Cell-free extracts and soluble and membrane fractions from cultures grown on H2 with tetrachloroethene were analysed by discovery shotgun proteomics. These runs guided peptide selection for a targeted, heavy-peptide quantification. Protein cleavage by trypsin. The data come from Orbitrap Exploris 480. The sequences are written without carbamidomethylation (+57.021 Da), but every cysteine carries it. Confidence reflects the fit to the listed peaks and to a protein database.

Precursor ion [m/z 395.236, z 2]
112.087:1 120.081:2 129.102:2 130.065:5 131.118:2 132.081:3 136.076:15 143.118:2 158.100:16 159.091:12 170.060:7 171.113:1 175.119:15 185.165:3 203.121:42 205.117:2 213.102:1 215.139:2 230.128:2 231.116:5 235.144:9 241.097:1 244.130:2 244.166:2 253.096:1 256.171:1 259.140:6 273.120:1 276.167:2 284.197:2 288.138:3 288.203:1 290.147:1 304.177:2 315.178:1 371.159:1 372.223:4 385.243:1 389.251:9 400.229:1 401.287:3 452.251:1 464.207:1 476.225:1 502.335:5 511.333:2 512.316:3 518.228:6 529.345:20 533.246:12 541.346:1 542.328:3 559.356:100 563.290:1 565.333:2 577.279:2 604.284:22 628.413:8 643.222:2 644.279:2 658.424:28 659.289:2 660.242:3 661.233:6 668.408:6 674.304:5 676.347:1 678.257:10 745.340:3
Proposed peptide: MVGIITR (99%)
Mods: none | Monoisotopic mass: 788.4578 Da | Explained intensity: 51% | Bond coverage: 6 of 6 | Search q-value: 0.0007 | Measured neutral mass: 788.457 Da
Interpreted peaks: 112.087 is imm R-NH3; 143.118 is internal-GI-CO; 171.113 is internal-GI; 175.119 is y1; 203.121 is a2; 215.139 is internal-IT; 231.116 is b2; 259.140 is y2-NH3; 276.167 is y2; 284.197 is internal-GII; 288.138 is b3; 372.223 is y3-NH3; 385.243 is internal-GIIT; 389.251 is y3; 502.335 is y4; 541.346 is y5-H2O; 542.328 is y5-NH3; 559.356 is y5; 658.424 is y6